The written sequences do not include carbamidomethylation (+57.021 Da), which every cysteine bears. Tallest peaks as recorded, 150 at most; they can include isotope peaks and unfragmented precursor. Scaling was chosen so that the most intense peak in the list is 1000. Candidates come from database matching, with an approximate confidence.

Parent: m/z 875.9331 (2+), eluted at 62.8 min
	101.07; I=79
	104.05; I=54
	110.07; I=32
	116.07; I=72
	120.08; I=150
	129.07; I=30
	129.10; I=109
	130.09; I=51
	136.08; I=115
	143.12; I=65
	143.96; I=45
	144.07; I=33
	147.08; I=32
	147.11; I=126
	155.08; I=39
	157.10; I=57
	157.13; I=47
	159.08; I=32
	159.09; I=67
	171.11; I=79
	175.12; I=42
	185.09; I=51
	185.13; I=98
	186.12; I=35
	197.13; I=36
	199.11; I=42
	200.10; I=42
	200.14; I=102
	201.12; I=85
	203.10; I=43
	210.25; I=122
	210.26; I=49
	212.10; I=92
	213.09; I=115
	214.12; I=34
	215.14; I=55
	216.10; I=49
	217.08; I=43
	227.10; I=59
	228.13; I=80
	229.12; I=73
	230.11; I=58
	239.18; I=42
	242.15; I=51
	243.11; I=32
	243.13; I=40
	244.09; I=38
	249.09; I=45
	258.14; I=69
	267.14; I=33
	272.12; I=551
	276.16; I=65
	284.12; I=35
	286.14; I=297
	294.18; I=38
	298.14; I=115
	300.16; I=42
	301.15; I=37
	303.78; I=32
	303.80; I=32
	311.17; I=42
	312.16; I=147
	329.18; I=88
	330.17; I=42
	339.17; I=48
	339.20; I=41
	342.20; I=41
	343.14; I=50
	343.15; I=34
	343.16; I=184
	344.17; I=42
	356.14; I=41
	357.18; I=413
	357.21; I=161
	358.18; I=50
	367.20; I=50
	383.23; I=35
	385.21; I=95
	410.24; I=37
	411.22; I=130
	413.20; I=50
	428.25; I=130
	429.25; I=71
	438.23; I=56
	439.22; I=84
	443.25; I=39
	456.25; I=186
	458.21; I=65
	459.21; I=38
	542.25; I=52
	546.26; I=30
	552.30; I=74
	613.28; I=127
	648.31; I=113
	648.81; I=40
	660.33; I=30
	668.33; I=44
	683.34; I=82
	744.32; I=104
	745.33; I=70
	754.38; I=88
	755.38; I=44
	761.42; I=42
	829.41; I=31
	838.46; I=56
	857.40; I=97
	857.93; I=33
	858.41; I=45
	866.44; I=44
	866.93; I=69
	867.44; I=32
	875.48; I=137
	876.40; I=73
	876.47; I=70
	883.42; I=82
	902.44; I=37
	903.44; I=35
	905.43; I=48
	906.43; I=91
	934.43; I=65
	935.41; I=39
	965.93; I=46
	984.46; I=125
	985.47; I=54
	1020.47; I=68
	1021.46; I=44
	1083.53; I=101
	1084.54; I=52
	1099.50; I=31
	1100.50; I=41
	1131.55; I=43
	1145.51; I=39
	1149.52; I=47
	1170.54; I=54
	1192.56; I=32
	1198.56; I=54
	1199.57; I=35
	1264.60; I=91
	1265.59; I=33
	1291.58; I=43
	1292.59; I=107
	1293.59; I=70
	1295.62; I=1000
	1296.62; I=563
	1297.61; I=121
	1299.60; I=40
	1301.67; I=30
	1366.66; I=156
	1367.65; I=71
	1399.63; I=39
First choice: VGDLAPDVTEAMLYEK
ID confidence: 0.99
Formula: C77H123N17O27S; Theoretical neutral mass: 1749.8495 Da; Precursor error: +1.2 ppm; Intensity explained: 51%; Protein: Polyadenylate-binding protein (LOC116287372, A0A6P8H2S9); Position in protein: 16-31; Observed mass: 1749.852 Da; Specificity: one end was not made by the enzyme
Fragment annotation:
- 104.05: Imm-M
- 129.10: a2
- 130.09: y1-NH3
- 136.08: Imm-Y
- 147.11: y1
- 157.10: b2
- 258.14: y2-H2O
- 272.12: b3
- 276.16: y2
- 284.12: int(APD)
- 286.14: int(GDL)
- 300.16: int(DLA)
- 312.16: int(PDV)
- 330.17: int(VTE)
- 357.18: int(GDLA)
- 357.21: a4
- 358.18: int(GDLA) isotope
- 367.20: b4-H2O
- 385.21: b4
- 413.20: int(PDVT)
- 428.25: a5
- 429.25: a5 isotope
- 438.23: b5-H2O
- 439.22: y3
- 456.25: b5
- 542.25: int(PDVTE)
- 552.30: y4
- 613.28: int(PDVTEA)
- 648.31: y11^2
- 648.81: y11^2 isotope
- 668.33: b7
- 683.34: y5
- 754.38: y6
- 755.38: y6 isotope
- 866.93: parent-H2O^2
- 867.44: parent-H2O^2 isotope
- 883.42: y7
- 984.46: y8
- 985.47: y8 isotope
- 1083.53: y9
- 1084.54: y9 isotope
- 1198.56: y10
- 1199.57: y10 isotope
- 1295.62: y11
- 1296.62: y11 isotope
- 1366.66: y12
- 1367.65: y12 isotope

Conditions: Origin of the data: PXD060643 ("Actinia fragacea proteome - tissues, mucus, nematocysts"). Taxon: Actinia fragacea. Conditions of this sample: extract: SDT buffer protein extract, trypsin digest. Proteins were subjected to digestion with trypsin. For these measurements the instrument was Q Exactive HF and fragmentation was done by HCD.